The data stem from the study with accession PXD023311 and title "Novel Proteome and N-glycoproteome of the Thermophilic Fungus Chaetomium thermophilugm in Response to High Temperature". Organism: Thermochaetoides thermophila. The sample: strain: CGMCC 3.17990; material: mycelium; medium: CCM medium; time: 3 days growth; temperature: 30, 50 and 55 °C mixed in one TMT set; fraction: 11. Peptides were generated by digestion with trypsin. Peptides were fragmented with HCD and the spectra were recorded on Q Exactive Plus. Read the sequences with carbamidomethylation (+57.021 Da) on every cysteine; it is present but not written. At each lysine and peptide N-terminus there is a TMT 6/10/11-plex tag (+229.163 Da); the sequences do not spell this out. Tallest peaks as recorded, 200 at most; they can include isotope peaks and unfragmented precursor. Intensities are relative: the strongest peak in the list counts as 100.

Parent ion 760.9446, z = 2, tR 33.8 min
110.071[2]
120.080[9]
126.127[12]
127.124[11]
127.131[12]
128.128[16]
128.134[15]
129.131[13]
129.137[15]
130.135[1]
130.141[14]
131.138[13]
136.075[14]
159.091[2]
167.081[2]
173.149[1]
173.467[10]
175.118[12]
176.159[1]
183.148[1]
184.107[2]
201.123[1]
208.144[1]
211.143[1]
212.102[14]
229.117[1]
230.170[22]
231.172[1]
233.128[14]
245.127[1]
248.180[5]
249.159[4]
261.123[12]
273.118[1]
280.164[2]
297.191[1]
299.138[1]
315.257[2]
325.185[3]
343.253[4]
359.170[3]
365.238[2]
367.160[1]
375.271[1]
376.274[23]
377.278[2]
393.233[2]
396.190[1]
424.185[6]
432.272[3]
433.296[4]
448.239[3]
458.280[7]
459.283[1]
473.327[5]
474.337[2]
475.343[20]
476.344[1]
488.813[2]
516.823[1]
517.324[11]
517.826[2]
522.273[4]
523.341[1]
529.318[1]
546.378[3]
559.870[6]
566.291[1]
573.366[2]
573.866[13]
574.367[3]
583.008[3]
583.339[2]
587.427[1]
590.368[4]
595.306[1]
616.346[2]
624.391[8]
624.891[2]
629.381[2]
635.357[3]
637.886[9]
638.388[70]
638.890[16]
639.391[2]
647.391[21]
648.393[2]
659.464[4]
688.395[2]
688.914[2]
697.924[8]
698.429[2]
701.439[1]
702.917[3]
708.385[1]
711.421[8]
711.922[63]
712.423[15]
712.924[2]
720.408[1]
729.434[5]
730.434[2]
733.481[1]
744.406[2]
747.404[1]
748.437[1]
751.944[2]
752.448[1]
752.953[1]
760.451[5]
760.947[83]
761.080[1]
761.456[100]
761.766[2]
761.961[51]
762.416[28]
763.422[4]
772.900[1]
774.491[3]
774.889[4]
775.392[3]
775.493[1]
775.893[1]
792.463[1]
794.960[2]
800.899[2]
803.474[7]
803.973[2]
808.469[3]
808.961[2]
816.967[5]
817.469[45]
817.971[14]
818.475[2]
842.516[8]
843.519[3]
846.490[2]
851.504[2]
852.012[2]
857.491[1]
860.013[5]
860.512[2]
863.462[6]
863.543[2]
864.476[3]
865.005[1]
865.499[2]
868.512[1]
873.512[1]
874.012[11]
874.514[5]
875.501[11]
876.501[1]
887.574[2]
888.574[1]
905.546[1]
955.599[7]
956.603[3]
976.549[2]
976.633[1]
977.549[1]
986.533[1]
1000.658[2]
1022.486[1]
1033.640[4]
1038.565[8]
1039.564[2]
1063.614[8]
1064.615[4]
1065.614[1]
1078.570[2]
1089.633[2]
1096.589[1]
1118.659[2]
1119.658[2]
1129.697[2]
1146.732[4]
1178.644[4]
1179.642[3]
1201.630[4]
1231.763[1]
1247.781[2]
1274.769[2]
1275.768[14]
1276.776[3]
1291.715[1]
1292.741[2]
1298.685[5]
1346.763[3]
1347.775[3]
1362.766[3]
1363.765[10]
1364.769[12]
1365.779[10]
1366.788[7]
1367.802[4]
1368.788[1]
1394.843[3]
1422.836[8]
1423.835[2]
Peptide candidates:
* LDGTILLYIDR | 90%
PTMs: only the fixed ones
Elemental formula: C67[13C]4H118N15[15N]O20
Share of listed intensity explained: 27%
Backbone bonds with an ion: 9 of 10
Source protein: 3-isopropylmalate dehydratase (CTHT_0030240, G0S3Q4)
Location: 25-35
Observed mass: 1519.875 Da
Order not fixed by the main ion series: G3-T4
What each peak is: [(126.13, "reporter"), (127.12, "reporter"), (127.13, "reporter"), (128.13, "reporter"), (128.13, "reporter"), (129.13, "reporter"), (129.14, "reporter"), (130.14, "reporter"), (130.14, "reporter"), (131.14, "reporter"), (136.08, "Imm-Y"), (175.12, "y1"), (230.17, "tag ion"), (231.17, "tag ion isotope"), (273.12, "y2-17"), (315.26, "a1"), (343.25, "b1"), (458.28, "b2"), (459.28, "b2 isotope"), (566.29, "y4"), (616.35, "b4"), (701.44, "a5"), (711.42, "b5-18"), (729.43, "b5"), (730.43, "b5 isotope"), (751.94, "prec-18^2"), (752.45, "prec-18^2 isotope"), (752.95, "prec-18^2 2nd isotope"), (760.95, "prec^2"), (792.46, "y6"), (842.52, "b6"), (843.52, "b6 isotope"), (905.55, "y7"), (955.60, "b7"), (956.60, "b7 isotope"), (1063.61, "y9"), (1064.62, "y9 isotope"), (1065.61, "y9 2nd isotope"), (1118.66, "b8"), (1119.66, "b8 isotope"), (1178.64, "y10"), (1179.64, "y10 isotope"), (1231.76, "b9"), (1346.76, "b10"), (1347.78, "b10 isotope")]
Looks chimeric with: KFELGLEFPNLPYYIDGDVK, charge 4, m/z 761.93; its peaks: y1 376.27, y2 475.34, y3 590.37, y4 647.39, y5 762.42, b3 863.54, y6 875.50, b5 1033.64, y7 1038.57, b6 1146.73, y8 1201.63, b7 1275.77, y9 1298.69, b8 1422.84